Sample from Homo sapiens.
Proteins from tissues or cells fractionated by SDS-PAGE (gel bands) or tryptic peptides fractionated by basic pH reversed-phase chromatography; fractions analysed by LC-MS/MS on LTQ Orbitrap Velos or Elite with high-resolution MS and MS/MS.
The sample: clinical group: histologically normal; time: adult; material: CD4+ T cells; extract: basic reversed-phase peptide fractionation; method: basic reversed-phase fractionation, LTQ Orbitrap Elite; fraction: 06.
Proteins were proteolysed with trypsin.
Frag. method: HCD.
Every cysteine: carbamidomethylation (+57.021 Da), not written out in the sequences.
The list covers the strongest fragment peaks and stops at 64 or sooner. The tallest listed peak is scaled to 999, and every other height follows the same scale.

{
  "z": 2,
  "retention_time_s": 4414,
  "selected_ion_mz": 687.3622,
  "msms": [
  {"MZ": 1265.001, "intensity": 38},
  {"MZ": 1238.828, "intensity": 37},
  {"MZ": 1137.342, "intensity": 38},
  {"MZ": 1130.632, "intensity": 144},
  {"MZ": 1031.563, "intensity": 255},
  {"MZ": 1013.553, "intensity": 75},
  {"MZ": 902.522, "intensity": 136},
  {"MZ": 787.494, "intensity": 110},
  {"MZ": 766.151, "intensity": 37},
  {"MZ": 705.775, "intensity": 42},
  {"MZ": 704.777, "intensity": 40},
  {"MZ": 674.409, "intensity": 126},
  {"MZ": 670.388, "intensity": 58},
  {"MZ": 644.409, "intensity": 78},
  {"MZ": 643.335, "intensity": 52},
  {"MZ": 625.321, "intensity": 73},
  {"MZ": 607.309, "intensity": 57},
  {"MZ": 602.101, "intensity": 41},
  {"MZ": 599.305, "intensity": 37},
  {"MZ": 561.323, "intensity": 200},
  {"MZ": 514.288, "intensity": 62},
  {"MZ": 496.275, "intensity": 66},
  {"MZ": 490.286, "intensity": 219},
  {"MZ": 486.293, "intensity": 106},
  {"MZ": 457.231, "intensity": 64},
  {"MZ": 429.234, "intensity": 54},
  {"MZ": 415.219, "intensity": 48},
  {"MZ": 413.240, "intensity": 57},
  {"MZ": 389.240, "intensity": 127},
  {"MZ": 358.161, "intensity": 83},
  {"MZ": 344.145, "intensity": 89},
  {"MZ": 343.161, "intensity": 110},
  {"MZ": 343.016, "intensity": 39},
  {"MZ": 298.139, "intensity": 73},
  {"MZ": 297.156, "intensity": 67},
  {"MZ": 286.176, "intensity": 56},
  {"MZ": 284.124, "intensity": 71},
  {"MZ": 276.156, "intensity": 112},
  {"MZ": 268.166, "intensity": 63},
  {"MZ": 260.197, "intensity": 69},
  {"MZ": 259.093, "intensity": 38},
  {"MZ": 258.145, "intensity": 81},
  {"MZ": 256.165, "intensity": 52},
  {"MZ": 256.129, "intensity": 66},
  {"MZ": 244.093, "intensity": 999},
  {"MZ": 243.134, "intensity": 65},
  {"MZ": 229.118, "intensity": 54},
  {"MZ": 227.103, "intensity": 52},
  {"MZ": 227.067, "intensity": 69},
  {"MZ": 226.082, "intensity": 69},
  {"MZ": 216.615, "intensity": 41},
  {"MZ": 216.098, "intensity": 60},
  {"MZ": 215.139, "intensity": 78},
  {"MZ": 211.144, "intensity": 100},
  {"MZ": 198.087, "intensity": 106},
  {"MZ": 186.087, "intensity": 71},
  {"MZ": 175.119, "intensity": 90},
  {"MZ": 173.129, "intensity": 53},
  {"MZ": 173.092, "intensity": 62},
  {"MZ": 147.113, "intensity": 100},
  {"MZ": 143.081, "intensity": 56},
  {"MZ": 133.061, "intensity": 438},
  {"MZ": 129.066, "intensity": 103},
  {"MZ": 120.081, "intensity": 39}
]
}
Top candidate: N[Deamidated]QVEDLLATLEK (60%); NQ[Deamidated]VEDLLATLEK (40%)
The site of the modification is ambiguous.
Source protein: Nicastrin (NCSTN, Q92542)
Protein positions: 392-403
Identified fragments (first sequence):
m/z 147.11: y1
m/z 173.09: int(AT)
m/z 215.14: int(TL)
m/z 216.10: a2
m/z 226.08: b2-18
m/z 227.07: b2-17
m/z 229.12: int(VE)
m/z 243.13: int(LE)
m/z 244.09: b2
m/z 258.15: y2-18
m/z 268.17: int(LAT-18)
m/z 276.16: y2
m/z 286.18: int(LAT)
m/z 343.16: b3
m/z 344.15: int(VED)
m/z 358.16: int(EDL)
m/z 389.24: y3
m/z 413.24: int(DLLA)
m/z 415.22: int(ATLE)
m/z 457.23: int(VEDL)
m/z 490.29: y4
m/z 561.32: y5
m/z 674.41: y6
m/z 787.49: y7
m/z 902.52: y8
m/z 1013.55: y9-18
m/z 1031.56: y9
m/z 1130.63: y10